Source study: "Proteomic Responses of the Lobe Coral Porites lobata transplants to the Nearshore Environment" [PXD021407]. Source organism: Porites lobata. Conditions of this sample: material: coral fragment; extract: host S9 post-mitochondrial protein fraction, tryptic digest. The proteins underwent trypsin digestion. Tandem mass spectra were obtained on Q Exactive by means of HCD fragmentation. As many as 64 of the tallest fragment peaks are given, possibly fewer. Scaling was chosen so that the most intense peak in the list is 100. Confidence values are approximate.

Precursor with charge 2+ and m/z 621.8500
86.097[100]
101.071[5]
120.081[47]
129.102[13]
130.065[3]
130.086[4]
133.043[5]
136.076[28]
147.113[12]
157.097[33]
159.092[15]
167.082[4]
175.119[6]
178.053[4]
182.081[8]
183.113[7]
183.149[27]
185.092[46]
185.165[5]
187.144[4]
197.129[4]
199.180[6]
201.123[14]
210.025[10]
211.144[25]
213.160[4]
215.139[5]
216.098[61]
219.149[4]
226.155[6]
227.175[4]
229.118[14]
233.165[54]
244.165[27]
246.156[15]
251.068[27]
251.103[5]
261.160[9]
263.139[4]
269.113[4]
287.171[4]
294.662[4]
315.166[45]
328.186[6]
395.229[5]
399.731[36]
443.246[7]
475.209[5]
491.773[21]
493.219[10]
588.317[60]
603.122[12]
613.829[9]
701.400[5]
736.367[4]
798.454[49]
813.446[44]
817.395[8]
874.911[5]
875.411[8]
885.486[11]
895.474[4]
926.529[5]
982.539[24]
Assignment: FIPSPLPAC[+57.0215]IK - 99%
Modified residues: carbamidomethylation on C9 | Chemical formula: C59H95N13O14S | Theoretical neutral mass: 1241.6842 Da | Error: +1.0 ppm | Intensity explained: 56% | Backbone bonds with an ion: 6 of 10 | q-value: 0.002 | Protein match: Failed axon connections protein (PLOB_00025530, A0ABN8NQE3) | Location: 86-96 | Protein's organism: Porites lobata | Neutral mass: 1241.685 Da | Peptide ends: one end was not made by the enzyme
Annotated peaks:
immonium L/I	86.097
immonium F	120.081
y1-H2O	129.102
y1-NH3	130.086
immonium C(cam)	133.043
y1	147.113
int. PS-CO	157.097
int. PS-H2O	167.082
int. IP-CO	183.149
int. PS	185.092
int. IP	211.144
a2	233.165
b2	261.160
y5(2+)	294.662
int. IPSP	395.229
y7(2+)	399.731
y8(2+)	443.246
y9(2+)	491.773
y5	588.317
y6	701.400
y7	798.454
y8	885.486
y9	982.539